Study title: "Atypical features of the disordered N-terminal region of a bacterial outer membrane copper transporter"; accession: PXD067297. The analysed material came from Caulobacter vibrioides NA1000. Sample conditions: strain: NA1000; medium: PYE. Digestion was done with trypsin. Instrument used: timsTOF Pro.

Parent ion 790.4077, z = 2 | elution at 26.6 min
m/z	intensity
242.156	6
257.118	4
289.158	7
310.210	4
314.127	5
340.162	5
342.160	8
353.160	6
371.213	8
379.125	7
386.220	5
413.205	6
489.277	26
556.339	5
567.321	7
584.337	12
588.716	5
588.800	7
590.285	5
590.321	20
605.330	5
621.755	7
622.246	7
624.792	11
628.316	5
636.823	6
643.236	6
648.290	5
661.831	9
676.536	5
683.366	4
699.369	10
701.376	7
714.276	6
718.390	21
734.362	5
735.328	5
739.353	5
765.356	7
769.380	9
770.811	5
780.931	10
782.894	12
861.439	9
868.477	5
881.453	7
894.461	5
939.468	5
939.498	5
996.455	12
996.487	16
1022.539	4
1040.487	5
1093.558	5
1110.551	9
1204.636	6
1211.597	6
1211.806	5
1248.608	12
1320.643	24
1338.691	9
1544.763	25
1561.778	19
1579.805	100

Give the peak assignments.
m/z 289.158: y2 +NR
m/z 489.277: y4 +SL
m/z 590.321: y5 +T
m/z 718.390: y6 +Q
m/z 881.453: y7 +Y
m/z 996.487: y8 +D
m/z 1338.691: y11 +QTL
m/z 584.337: b5
m/z 699.369: b6 +D
m/z 1320.643: y11-H2O
m/z 567.321: b5-NH3
m/z 1579.805: p

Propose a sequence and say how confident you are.
1. LQQTLDYQTSLNR (prob. 99%)